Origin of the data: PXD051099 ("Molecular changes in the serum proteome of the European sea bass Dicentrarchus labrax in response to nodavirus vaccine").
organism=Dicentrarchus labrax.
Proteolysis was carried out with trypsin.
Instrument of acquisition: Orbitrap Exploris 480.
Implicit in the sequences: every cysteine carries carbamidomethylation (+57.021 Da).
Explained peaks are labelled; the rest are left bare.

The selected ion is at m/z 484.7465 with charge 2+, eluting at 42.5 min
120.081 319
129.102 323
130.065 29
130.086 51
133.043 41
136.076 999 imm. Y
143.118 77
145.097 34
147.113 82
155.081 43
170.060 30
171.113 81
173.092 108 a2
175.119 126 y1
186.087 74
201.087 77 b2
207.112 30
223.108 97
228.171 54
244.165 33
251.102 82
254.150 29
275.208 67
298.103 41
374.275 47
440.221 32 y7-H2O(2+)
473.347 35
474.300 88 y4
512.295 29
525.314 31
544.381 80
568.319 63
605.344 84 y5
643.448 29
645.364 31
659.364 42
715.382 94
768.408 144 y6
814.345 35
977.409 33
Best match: AEYMSIVR
Confidence: 98%
Other candidates: none
Elemental formula: C42H69N11O13S | Mass error: -1.3 ppm | Matched intensity: 43% | Bonds covered: 4 of 7